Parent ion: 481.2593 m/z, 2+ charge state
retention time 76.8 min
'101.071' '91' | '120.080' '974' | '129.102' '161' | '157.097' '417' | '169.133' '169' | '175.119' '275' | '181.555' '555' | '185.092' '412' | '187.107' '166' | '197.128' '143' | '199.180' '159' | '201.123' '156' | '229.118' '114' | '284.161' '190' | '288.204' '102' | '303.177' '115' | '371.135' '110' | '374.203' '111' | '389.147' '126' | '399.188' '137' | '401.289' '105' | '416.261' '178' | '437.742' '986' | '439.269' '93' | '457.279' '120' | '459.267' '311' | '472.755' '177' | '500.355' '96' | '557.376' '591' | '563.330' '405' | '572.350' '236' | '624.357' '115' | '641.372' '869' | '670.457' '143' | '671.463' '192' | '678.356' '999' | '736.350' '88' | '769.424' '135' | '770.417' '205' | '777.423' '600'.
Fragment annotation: y(1) +R 175.12, y(2) +Q 303.18, y(3) +L 416.26, y(4) +F 563.33, y(5) +D 678.36, y(6) +V 777.42, y(7)^2 +P 437.74, b(2) +SP 185.09, b(3) +V 284.16, b(4) +D 399.19, a(2) 157.10, int(PV-CO) 169.13, int(PV) 197.13, Q immonium 101.07, F immonium 120.08
Candidate: SPVDFLQR
Certainty: 99%
PTMs: none; Molecular formula: C43H68N12O13; Monoisotopic mass: 960.5029 Da; Precursor mass error: +1.2 ppm; Matched intensity: 54%; Bonds covered: 7 of 7; Protein's organism: Mus musculus; Neutral mass: 960.504 Da; Peptide ends: one end was not made by the enzyme; Residues the ladder does not order: none

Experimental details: Sample organism: Mus musculus. Sample conditions: strain: immortalized bone-marrow-derived macrophages (iBMDM); material: cells; genotype: wild type; treatment: Pam3CSK4 priming then transfected Kdo2-lipid A (double stimulation); time: 6 h priming then 24 h transfection. Proteolytic enzyme: trypsin. Fragmentation by HCD; spectra measured on LTQ Orbitrap Elite.